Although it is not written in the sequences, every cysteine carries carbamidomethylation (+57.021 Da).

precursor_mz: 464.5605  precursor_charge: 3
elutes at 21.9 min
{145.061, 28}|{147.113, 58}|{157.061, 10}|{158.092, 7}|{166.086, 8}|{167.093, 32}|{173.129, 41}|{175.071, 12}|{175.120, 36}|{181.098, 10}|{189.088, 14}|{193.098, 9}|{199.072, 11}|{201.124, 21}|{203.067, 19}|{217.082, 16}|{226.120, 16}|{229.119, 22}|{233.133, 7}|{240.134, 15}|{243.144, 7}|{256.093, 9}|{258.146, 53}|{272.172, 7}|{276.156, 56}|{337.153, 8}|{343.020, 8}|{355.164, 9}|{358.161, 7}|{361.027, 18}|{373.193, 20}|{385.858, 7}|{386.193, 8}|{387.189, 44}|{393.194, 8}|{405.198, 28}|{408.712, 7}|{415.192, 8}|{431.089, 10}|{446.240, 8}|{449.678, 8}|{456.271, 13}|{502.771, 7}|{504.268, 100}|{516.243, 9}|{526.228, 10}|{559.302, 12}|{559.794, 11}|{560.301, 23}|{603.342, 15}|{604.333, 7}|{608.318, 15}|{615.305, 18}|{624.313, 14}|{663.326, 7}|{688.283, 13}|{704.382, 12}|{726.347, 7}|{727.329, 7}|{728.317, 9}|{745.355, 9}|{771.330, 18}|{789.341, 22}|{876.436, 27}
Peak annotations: 147.11 [y1 +K], 276.16 [y2 +E], 405.20 [y3 +E], 504.27 [y4 +V], 603.34 [y5 +V], 704.38 [y6 +T], 876.44 [y8 +GD], 502.77 [y9²⁺ +K], 559.79 [y10²⁺ +N], 624.31 [y11²⁺ +E], 145.06 [b2 +GS], 516.24 [b5 +ENK], 688.28 [b7 +GD], 789.34 [b8 +T], 258.15 [y2-H2O], 387.19 [y3-H2O], 615.31 [y11-H2O²⁺], 256.09 [b3-H2O], 771.33 [b8-H2O], 173.13 [int(TV-CO)], 189.09 [int(SE-CO)], 199.07 [int(SE-H2O)], 201.12 [int(TV)], 217.08 [int(SE)], 229.12 [int(VE)], 243.14 [int(NK)], 358.16 [int(VEE)], 415.19 [int(NKGD)]
Call: GSENKGDTVVEEK - 0.99
Bond coverage: 10 of 12; Order not shown by the fragments: G1-S2, G6-D7

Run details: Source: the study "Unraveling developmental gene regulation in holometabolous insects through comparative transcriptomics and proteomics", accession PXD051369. Organism: Bombyx mori. The sample was digested using trypsin. Acquisition details: instrument Orbitrap Exploris 480, fragmentation HCD.